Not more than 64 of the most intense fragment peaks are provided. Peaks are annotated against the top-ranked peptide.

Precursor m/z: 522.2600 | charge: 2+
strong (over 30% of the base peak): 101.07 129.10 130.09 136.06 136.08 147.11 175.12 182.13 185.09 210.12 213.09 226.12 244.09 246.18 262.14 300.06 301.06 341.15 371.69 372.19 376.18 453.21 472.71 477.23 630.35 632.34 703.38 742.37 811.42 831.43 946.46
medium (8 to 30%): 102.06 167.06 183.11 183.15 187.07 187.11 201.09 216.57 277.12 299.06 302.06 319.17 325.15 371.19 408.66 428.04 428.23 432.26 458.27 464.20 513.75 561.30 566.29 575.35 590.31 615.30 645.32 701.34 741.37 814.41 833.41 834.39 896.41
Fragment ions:
175.12 y1
319.17 y3
432.26 y4
561.30 y5
632.34 y6
703.38 y7
831.43 y8
946.46 y9
213.09 b2
341.15 b3
615.30 y6-NH3
814.41 y8-NH3
185.09 a2
513.75 p-NH3++
371.19 int. AEIG
101.07 immonium Q
102.06 immonium E
Proposed peptide: PDQAAEIGSR [near certain]
PTMs: none
Precursor mass error: +1.1 ppm
Backbone bonds with an ion: 8 of 9
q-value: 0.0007
Organism: Homo sapiens
Specificity: one end was not made by the enzyme
Residues whose order the peaks leave open: G8-S9

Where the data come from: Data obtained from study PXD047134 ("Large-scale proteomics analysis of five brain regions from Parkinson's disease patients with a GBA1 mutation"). The material is from Homo sapiens. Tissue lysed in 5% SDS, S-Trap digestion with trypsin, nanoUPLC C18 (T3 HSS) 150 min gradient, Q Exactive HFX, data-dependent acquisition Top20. Digestion enzyme: trypsin. Fragmentation type: HCD.